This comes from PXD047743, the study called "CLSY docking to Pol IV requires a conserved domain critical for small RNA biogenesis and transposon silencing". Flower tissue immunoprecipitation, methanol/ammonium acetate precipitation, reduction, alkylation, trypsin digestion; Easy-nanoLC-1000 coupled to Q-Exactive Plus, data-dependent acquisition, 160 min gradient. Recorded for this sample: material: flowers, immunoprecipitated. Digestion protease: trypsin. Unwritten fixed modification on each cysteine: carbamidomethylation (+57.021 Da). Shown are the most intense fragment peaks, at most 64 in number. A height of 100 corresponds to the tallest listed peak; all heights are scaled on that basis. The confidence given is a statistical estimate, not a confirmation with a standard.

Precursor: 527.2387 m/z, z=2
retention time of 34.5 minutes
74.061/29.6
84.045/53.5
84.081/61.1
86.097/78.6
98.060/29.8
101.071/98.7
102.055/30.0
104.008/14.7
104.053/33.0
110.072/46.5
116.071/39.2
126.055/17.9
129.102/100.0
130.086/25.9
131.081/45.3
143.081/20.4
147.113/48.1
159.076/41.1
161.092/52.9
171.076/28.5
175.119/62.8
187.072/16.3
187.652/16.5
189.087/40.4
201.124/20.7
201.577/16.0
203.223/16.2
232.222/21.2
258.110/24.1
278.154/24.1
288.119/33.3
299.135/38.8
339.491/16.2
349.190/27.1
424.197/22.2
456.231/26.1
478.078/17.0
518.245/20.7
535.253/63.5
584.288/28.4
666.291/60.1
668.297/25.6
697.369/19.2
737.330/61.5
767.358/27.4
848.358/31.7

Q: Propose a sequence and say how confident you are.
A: STQAMGEAMK
Certainty: 99%

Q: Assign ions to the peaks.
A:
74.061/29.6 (immonium T)
84.045/53.5 (immonium E-H2O)
84.081/61.1 (immonium K-NH3)
86.097/78.6 (unknown)
98.060/29.8 (unknown)
101.071/98.7 (immonium Q)
102.055/30.0 (immonium E)
104.008/14.7 (unknown)
104.053/33.0 (immonium M)
110.072/46.5 (unknown)
116.071/39.2 (unknown)
126.055/17.9 (unknown)
129.102/100.0 (y1-H2O)
130.086/25.9 (y1-NH3)
131.081/45.3 (unknown)
143.081/20.4 (unknown)
147.113/48.1 (y1)
159.076/41.1 (unknown)
161.092/52.9 (a2)
171.076/28.5 (b2-H2O)
175.119/62.8 (unknown)
187.072/16.3 (unknown)
187.652/16.5 (unknown)
189.087/40.4 (b2)
201.124/20.7 (unknown)
201.577/16.0 (unknown)
203.223/16.2 (unknown)
232.222/21.2 (unknown)
258.110/24.1 (internal-GEA)
278.154/24.1 (y2)
288.119/33.3 (unknown)
299.135/38.8 (b3-H2O)
339.491/16.2 (unknown)
349.190/27.1 (y3)
424.197/22.2 (y8-H2O²⁺)
456.231/26.1 (unknown)
478.078/17.0 (unknown)
518.245/20.7 (unknown)
535.253/63.5 (y5)
584.288/28.4 (unknown)
666.291/60.1 (y6)
668.297/25.6 (unknown)
697.369/19.2 (unknown)
737.330/61.5 (y7)
767.358/27.4 (unknown)
848.358/31.7 (y8-NH3)

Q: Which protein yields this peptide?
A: Vacuolar protein sorting-associated protein 2 homolog 1 (VPS2.1, Q9SKI2), residues 96 to 105; number of other genes with the same peptide: 2.

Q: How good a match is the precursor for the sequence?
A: Expected m/z 527.2388; deviation -0.2 ppm.